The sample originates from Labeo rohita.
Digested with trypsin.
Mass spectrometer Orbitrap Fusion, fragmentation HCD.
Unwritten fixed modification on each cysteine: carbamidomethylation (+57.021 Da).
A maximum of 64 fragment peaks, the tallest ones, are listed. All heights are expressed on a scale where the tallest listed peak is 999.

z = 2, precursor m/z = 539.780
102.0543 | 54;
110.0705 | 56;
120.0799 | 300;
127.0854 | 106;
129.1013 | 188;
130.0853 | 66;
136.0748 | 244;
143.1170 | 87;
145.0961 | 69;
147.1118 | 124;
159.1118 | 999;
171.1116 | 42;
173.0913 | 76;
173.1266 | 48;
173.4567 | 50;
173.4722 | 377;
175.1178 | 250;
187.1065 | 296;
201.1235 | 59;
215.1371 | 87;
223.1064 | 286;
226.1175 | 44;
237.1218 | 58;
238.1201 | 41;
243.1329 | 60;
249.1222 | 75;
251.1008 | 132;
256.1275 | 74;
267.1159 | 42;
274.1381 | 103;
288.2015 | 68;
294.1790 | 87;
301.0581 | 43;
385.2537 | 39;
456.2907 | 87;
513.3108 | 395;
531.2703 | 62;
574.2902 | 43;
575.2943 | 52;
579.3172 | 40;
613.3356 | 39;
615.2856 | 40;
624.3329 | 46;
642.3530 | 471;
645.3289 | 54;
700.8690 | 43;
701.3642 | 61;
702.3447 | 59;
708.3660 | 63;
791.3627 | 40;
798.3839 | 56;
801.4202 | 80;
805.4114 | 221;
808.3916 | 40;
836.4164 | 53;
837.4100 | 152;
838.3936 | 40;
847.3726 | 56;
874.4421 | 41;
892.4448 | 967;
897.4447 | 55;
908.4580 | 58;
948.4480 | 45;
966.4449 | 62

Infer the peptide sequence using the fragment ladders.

Precursor at m/z 539.780 and 2+, hence neutral mass 1077.545 Da.

From a start of water plus a proton (19.018), the y ions read from the C-terminal end:
y1 175.1178: +156.1000 = R
y2 288.2015: +113.0837 = L/I
y4 456.2907: +168.0892 = a gap, perhaps A + P
y5 513.3108: +57.0201 = G
y6 642.3530: +129.0422 = E
y7 805.4114: +163.0584 = Y
y8 892.4448: +87.0334 = S
Interval from the last y ion to the full peptide (MH+): 186.11 = a gap, perhaps S + V

b ions in order from the N-terminus, measured from a proton (1.007):
b(n) 187.1065: +186.0992 = a gap, perhaps W, or S + V
b(n) 274.1381: +87.0316 = S

Sequence with mass gaps: <186.0992>SYEG<168.0892>LR. Leu and Ile weigh the same, so both are written L.

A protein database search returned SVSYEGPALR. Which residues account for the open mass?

- SV: calculated 186.100, observed 186.0992
- PA: calculated 168.090, observed 168.0892
Its calculated mass is 1077.545 Da, and the precursor gives 1077.545.

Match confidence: confident, 99%
Annotation: 159.1118 -> a2, 892.4448 -> y8, 642.3530 -> y6, 513.3108 -> y5, 187.1065 -> b2, 223.1064 -> SY-CO internal, 175.1178 -> y1, 136.0748 -> imm Y, 805.4114 -> y7, 251.1008 -> SY internal, 274.1381 -> b3, 456.2907 -> y4, 256.1275 -> b3-H2O, 288.2015 -> y2, 102.0543 -> imm E, 226.1175 -> GPA internal, 874.4421 -> y8-H2O